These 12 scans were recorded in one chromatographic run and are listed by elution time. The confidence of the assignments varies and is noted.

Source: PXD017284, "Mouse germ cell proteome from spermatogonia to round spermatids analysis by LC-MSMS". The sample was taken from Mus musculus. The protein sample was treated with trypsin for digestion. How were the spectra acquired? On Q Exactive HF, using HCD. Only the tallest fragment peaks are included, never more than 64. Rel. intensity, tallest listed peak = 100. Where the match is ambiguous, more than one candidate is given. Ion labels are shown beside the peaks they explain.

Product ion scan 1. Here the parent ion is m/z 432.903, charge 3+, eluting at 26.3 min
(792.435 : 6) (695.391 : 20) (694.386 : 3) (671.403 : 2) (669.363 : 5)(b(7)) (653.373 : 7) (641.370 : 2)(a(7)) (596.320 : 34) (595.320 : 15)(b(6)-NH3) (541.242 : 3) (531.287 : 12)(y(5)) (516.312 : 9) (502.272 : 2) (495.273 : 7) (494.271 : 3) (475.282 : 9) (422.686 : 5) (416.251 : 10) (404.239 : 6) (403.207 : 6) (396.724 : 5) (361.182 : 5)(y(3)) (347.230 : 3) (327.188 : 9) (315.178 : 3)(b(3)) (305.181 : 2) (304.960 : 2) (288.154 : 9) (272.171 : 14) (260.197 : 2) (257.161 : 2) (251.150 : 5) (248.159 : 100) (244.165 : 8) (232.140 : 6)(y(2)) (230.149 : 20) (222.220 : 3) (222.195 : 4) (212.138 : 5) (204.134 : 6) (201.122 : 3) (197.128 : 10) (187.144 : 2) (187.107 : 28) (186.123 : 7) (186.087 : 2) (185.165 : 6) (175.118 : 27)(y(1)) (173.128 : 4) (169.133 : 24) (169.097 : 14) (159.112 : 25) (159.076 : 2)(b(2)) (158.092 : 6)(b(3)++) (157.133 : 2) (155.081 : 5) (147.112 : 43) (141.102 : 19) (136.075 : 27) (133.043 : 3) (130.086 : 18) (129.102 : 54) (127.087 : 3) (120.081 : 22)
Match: SARPLSGPGIEGR (90%)
Share of listed intensity explained: 11%
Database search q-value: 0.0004

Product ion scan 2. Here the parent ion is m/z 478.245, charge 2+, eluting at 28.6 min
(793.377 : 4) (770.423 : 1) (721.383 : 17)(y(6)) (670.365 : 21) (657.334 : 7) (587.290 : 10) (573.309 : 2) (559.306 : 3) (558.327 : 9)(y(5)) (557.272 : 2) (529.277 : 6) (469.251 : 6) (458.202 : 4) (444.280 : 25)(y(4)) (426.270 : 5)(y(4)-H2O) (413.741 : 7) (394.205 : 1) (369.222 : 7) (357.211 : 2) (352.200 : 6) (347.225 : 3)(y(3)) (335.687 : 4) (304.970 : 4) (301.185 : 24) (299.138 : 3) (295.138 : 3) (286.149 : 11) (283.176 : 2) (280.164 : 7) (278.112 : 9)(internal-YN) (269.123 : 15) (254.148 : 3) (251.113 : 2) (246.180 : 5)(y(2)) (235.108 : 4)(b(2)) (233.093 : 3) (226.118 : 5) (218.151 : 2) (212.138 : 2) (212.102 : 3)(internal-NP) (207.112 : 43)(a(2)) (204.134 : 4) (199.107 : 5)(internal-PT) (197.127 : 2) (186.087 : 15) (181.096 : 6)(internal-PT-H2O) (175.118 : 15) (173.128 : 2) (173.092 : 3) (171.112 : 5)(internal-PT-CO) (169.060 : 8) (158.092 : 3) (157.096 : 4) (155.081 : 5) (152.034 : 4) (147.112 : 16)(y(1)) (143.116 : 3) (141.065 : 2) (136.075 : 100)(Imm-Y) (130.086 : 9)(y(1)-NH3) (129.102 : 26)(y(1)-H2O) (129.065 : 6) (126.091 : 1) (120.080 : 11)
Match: AYYNPTVK (99%)
Share of listed intensity explained: 52%
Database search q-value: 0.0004

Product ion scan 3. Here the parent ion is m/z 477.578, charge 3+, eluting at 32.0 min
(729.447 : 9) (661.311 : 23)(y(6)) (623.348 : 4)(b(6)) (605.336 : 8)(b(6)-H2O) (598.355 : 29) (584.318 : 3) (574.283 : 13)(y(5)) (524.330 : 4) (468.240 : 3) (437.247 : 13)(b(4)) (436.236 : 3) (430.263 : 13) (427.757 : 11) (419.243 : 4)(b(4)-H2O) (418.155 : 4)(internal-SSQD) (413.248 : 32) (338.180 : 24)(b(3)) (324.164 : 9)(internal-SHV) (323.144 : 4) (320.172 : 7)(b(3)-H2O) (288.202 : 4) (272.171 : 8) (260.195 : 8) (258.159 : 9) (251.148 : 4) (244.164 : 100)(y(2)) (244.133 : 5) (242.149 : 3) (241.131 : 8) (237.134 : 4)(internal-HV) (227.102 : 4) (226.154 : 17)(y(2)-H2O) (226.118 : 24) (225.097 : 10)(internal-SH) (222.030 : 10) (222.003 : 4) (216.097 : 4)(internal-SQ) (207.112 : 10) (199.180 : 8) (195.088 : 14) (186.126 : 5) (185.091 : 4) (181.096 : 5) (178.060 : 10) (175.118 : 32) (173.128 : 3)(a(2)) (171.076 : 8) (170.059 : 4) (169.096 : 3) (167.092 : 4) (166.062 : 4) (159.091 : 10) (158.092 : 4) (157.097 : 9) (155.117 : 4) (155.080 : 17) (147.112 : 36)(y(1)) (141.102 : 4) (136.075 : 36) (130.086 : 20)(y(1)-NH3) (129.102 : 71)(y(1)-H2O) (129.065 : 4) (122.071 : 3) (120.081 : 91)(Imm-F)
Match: ISHVVSFSSQDPK (99%)
Share of listed intensity explained: 54%
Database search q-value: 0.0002

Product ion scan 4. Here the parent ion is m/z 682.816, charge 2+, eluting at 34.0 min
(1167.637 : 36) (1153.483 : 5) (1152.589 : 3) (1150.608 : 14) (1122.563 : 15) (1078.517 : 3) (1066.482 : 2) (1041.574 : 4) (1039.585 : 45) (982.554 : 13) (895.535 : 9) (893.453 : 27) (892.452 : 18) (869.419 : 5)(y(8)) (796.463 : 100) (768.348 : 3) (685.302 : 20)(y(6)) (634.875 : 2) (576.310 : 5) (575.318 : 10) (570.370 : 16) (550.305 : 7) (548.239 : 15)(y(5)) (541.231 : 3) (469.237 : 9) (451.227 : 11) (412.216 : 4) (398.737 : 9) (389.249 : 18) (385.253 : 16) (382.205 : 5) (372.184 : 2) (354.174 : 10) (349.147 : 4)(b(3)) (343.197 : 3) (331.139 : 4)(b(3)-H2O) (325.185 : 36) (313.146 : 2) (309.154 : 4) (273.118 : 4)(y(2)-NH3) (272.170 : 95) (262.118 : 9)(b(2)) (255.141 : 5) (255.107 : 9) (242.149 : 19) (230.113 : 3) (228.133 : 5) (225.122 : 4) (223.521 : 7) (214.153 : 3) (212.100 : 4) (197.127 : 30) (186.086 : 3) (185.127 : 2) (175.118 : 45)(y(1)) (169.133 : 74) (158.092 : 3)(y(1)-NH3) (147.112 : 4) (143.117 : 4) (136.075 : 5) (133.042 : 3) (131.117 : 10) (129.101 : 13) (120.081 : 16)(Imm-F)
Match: FNSFAIHGSNDR (90%)
Share of listed intensity explained: 14%
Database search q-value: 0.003

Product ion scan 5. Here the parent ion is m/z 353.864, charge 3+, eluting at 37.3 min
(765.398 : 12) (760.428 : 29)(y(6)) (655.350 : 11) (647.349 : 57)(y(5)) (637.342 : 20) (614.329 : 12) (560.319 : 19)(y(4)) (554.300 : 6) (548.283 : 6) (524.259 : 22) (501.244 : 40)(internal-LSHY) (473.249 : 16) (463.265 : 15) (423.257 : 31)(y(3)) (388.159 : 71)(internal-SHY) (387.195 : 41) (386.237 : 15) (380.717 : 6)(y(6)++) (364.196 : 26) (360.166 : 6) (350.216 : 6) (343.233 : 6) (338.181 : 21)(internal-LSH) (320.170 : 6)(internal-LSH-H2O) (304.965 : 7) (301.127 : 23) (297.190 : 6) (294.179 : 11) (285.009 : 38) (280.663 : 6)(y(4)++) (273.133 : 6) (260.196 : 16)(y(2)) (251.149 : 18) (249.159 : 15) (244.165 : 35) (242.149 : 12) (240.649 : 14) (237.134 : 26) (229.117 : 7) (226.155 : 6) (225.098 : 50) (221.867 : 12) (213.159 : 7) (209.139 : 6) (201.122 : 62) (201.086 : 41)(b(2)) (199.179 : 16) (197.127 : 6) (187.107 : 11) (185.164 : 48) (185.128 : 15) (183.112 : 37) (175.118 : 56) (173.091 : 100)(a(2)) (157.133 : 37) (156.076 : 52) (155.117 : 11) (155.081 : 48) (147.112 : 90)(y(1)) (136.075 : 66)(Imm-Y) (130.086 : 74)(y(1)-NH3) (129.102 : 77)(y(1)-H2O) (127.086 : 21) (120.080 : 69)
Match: AEVLSHYIK (99%)
Share of listed intensity explained: 43%
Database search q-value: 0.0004

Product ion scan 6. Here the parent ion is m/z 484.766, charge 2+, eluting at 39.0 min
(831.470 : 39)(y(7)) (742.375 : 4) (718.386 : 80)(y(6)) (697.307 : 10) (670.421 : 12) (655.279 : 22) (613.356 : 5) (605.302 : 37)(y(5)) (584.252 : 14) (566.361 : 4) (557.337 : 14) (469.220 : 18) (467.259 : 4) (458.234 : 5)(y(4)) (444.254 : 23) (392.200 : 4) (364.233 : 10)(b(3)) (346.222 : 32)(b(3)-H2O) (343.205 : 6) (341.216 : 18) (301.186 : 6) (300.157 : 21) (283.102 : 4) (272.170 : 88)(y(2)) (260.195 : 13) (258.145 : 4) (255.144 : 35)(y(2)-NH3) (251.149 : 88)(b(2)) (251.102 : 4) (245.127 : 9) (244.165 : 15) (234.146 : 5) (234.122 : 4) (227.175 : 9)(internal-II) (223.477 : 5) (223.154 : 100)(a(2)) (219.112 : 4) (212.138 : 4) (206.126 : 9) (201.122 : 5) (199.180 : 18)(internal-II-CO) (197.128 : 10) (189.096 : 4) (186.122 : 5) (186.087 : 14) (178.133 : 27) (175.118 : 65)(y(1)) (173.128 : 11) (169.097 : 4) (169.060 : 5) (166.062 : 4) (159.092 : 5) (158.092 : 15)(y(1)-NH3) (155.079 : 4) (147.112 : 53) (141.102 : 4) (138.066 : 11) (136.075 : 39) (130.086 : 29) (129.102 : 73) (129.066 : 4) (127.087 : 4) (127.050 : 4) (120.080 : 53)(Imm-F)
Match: HIIFGEPR (60%); else HLIFGEPR (35%)
Mass alone cannot separate the I and L versions.

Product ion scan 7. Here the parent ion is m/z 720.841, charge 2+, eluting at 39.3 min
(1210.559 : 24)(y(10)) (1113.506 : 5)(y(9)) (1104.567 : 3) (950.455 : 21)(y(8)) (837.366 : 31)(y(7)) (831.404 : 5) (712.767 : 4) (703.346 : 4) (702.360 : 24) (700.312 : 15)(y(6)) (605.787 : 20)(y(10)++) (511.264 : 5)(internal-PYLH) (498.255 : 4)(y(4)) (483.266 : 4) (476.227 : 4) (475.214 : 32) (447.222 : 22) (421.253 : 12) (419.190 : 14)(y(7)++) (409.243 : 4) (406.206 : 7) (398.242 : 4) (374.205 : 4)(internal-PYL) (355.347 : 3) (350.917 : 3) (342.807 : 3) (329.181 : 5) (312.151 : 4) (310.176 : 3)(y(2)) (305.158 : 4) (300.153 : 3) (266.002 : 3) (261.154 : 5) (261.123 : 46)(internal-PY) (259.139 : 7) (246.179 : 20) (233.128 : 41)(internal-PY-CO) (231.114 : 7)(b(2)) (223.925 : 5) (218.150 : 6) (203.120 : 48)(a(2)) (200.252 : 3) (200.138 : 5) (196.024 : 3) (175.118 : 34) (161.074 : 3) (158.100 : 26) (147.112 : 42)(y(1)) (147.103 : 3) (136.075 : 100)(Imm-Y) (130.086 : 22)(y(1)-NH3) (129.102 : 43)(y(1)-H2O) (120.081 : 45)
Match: MVPYLHSDSTYK (99%)
Share of listed intensity explained: 61%
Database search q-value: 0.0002

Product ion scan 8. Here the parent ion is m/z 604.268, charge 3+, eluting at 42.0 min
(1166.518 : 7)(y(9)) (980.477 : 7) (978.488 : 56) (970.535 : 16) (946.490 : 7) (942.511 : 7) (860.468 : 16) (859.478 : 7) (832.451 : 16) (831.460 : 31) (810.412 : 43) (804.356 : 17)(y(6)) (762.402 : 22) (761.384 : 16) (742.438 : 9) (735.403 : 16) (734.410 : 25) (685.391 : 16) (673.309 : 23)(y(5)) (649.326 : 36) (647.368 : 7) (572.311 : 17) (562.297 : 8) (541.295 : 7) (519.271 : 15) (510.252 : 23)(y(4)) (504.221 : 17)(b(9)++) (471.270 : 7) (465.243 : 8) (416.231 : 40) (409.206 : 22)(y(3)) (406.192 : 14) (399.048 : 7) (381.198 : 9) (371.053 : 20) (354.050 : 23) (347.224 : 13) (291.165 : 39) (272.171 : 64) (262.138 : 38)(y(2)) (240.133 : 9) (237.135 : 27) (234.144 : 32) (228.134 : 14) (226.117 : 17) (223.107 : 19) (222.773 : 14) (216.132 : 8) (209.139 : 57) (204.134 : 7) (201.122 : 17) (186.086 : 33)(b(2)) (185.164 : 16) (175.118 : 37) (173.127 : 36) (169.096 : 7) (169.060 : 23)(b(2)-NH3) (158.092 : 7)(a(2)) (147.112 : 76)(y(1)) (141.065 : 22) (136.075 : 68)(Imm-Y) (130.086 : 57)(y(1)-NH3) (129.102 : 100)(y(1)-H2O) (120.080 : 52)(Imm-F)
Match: ANANHHSFQMYTFDK (99%)
Share of listed intensity explained: 36%
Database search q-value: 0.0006

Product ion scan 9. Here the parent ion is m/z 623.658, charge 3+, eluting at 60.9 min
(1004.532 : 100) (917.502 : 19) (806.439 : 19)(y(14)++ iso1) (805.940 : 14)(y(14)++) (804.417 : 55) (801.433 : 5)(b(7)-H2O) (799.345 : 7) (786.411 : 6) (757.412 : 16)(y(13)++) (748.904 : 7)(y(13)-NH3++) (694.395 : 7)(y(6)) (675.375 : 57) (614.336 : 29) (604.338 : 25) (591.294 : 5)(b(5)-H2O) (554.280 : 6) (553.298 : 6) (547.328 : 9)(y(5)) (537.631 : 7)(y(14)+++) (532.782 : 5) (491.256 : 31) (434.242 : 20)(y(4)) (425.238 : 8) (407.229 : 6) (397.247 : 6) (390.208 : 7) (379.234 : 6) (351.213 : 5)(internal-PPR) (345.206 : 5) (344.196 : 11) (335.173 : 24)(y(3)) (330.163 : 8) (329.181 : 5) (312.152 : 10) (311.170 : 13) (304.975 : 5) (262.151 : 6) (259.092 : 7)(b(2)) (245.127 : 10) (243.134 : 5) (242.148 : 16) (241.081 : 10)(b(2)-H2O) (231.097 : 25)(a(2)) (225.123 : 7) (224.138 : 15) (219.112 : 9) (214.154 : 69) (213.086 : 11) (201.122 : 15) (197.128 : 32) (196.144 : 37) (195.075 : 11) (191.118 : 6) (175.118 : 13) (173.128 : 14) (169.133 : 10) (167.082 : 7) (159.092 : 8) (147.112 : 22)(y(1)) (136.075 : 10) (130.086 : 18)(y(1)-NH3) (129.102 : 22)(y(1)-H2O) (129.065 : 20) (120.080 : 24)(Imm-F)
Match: EEPPRPLQNNFIVGMK (90%)
Share of listed intensity explained: 26%
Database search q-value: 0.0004

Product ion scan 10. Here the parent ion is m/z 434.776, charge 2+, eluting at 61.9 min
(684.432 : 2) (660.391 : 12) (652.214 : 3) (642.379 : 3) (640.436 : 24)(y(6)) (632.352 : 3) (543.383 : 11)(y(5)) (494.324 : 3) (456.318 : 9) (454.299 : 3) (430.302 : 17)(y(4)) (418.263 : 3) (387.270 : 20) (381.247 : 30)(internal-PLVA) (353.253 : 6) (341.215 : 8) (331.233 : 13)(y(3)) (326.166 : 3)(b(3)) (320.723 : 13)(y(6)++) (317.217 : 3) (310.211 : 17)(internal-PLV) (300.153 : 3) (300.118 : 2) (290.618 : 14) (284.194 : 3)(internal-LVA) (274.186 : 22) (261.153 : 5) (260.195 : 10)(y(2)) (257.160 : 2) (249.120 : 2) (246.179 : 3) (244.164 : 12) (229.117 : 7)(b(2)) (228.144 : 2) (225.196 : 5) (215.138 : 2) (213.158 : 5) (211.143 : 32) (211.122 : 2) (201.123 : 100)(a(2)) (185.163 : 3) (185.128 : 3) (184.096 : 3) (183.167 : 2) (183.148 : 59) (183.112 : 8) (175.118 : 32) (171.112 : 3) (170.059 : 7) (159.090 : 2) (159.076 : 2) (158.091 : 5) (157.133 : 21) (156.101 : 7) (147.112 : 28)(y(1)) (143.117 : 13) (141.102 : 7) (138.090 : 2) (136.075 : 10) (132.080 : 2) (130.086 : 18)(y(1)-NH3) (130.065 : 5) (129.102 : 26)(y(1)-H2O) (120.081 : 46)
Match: DLPLVAIK (99%)
Share of listed intensity explained: 43%
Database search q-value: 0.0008

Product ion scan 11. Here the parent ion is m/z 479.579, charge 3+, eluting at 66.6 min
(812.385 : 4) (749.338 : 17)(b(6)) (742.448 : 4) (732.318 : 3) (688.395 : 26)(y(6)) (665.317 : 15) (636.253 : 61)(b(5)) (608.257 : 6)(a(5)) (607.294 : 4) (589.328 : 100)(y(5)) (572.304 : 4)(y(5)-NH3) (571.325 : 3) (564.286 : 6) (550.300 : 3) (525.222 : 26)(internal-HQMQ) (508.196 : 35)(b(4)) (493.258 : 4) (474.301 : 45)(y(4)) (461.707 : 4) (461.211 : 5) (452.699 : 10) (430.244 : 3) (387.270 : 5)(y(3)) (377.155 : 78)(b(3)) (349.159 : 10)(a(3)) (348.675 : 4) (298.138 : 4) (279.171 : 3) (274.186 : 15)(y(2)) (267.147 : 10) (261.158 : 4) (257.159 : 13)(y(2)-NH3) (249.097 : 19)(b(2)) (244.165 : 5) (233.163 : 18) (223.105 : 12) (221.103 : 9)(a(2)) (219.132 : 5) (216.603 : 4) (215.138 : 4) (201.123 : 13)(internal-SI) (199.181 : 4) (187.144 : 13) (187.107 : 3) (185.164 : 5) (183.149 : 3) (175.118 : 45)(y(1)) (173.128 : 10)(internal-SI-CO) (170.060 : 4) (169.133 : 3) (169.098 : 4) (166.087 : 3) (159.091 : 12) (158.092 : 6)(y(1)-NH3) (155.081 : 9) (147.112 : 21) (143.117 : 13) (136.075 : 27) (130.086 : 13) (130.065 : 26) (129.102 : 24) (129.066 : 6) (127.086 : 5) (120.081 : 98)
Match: (-17.03)-QHQMQLVDSIVR (99%)
Share of listed intensity explained: 55%
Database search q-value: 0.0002

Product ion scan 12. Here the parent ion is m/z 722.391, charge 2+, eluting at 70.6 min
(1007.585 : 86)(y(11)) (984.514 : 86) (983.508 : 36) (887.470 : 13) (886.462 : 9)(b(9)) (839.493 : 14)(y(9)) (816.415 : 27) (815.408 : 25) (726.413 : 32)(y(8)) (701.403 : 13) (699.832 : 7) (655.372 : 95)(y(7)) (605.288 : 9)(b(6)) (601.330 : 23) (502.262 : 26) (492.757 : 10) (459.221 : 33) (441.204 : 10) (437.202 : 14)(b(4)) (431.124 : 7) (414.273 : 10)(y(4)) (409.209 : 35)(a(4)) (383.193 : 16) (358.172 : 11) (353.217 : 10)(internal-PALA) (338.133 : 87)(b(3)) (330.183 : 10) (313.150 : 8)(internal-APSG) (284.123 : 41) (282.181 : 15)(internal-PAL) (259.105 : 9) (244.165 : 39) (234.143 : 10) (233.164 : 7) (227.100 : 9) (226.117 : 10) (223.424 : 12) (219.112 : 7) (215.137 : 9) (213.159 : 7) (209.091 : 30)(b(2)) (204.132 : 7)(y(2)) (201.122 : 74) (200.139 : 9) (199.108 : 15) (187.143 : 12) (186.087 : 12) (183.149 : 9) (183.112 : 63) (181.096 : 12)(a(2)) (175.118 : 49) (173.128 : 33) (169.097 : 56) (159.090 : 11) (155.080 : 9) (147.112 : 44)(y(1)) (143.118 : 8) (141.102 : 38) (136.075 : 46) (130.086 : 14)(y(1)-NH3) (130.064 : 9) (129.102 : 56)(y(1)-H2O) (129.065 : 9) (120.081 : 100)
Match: (-17.03)-QPEVPALAPSGPLGK (99%)
Share of listed intensity explained: 35%
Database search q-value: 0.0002